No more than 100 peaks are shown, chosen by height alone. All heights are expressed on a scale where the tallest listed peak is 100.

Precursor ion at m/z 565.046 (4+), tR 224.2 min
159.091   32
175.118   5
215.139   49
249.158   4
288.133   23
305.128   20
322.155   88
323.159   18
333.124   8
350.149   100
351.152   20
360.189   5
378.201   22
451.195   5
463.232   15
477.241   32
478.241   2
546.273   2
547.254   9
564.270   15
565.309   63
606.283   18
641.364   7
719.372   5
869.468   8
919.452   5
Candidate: AKAALDALDVAEGLAELEGSSAR
Certainty: probable, 90%
Calculated monoisotopic mass: 2256.1598 Da
Matched intensity: 15%
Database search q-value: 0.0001
Protein match: Ribonucleoside-diphosphate reductase subunit beta (nrdB, Q88NN0)
Protein's organism: Pseudomonas putida
Neutral mass: 2256.155 Da
Residues the ladder does not order: A1-A7, L8-D9, V10-L14, A15-E16, G19-A22
Identified fragments: y1 (175.118), y7 2+ (360.189), y5 (477.241), y5 M+1 (478.241), y6 (606.283), b7 (641.364), y7 (719.372), b9 (869.468), y9 (919.452)

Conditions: This sample is of Pseudomonas putida KT2440 origin. The sample: strain: PaW85 (KT2440 isogenic); material: whole cells; genotype: wild type; medium: M9 glucose + casamino acids; time: mid-log phase. Digestion protease: trypsin. MS instrument: LTQ Orbitrap XL.